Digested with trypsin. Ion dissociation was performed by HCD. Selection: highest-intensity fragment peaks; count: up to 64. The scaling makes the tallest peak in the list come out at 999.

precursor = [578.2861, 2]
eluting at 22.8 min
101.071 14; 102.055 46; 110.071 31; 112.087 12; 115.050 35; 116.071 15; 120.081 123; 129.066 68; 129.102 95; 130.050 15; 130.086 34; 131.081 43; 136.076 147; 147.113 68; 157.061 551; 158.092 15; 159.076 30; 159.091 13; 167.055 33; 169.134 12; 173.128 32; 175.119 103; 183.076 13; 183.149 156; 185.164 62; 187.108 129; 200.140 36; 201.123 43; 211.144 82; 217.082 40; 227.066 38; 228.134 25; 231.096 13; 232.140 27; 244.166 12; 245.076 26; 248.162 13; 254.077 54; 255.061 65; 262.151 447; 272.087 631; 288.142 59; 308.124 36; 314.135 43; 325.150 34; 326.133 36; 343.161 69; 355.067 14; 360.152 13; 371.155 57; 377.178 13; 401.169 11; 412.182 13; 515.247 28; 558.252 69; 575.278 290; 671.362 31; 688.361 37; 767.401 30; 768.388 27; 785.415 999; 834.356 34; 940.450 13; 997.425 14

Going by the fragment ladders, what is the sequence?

Neutral precursor mass: 1154.558 Da, from m/z 578.2861 at charge 2+.

y ions, from the C-terminus, starting at water plus a proton (19.018):
y1 175.119: +156.101 = R
y2 262.151: +87.032 = S
y3 377.178: +115.027 = D
y5 575.278: +198.100 = a gap that could be P + T
y6 688.361: +113.083 = L/I
y7 785.415: +97.054 = P
From the end of the y ladder to the whole peptide (MH+): 370.15 = unidentified residues

Start at 1.007 (a proton) and follow the b series from the N-terminus:
b1 157.061: +156.054 = N with the terminal +42.01
b2 272.087: +115.026 = D
b3 371.155: +99.068 = V

Result: (ac)-NDVPL<198.100>DSR, incomplete where a mass is shown. I and L are not distinguished.

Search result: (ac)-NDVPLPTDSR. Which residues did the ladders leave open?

198.100: PT, 198.100 by calculation
Peptide mass: 1154.557 Da (calculated).

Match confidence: 99%
Fragment assignments: 112.09 [Imm-R-NH3], 129.07 [a1], 157.06 [b1], 158.09 [y1-NH3], 175.12 [y1], 183.15 [int PL-CO], 211.14 [int PL], 217.08 [int TD], 254.08 [b2-H2O], 255.06 [b2-NH3], 262.15 [y2], 272.09 [b2], 288.14 [y5^2], 314.14 [int PTD], 343.16 [a3], 360.15 [y3-NH3], 371.16 [b3], 377.18 [y3], 401.17 [int PTDS], 558.25 [y5-NH3], 575.28 [y5], 688.36 [y6], 767.40 [y7-H2O], 768.39 [y7-NH3], 785.42 [y7]